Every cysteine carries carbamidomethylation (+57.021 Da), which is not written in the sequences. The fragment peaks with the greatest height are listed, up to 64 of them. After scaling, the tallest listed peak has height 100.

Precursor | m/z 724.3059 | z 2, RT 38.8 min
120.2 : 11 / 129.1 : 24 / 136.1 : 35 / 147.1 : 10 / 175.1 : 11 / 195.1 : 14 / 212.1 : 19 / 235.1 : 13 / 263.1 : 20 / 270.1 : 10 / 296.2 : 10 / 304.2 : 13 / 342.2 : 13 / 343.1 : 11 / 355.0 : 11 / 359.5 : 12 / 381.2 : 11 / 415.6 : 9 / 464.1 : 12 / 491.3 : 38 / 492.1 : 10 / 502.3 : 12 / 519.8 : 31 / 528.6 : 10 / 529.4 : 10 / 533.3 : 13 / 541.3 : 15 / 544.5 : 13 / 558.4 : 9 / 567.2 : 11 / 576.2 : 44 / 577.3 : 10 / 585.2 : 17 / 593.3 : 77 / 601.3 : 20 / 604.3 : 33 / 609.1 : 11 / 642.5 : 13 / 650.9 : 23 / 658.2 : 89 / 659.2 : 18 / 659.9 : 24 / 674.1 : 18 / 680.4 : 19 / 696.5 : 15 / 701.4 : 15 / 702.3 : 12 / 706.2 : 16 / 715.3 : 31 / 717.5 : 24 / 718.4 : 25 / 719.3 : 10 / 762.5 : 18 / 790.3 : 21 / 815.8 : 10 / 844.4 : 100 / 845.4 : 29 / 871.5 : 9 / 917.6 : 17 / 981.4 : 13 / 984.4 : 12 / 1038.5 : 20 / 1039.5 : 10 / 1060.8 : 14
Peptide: FDFGHWGHCRE
Assignment confidence: 99%
Close rivals: -
Mods: only the fixed ones; Chemical formula: C65H82N20O17S; Calculated mass: 1446.5888 Da; Error: +5.9 ppm; Explained intensity: 49%; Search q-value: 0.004; Measured neutral mass: 1446.597 Da; Stretches of unproven order: F1-D2, R10-E11
Labelled peaks:
235.1: a2+
263.1: b2+
304.2: y2+
464.1: y3+
491.3: y7++
519.8: y8++
593.3: y9++
601.3: y4+
604.3: b5+
650.9: y10++ or b10++
658.2: y5+
659.2: y5+ M+1
715.3: precursor-H2O++
790.3: b6+
844.4: y6+
845.4: y6+ M+1
981.4: y7+
984.4: b8+
1038.5: y8+
1039.5: y8+ M+1

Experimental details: Organism(s): Sus scrofa domesticus. The study asks which proteins in seminal plasma extracellular vesicles relate to sperm motility in boars. Eight Duroc boars were split into high and low sperm motility groups (four each), and vesicle proteomes were compared by label-free LC-MS/MS alongside whole-transcriptome sequencing. Extracellular vesicles isolated by differential ultracentrifugation and 0.22 µm filtration; lysed in 8 M urea, trypsin digested; nano-LC C18 75 min gradient on UltiMate 3000 coupled to Orbitrap Fusion Lumos, positive mode, data-dependent acquisition. Sample details: strain: Duroc; material: seminal plasma extracellular vesicles; method: nano-LC C18, Orbitrap Fusion Lumos, positive mode, data-dependent acquisition. Peptides were generated by digestion with trypsin. Fragmentation technique: HCD. Fragment masses are of low resolution, good to about 0.5 m/z.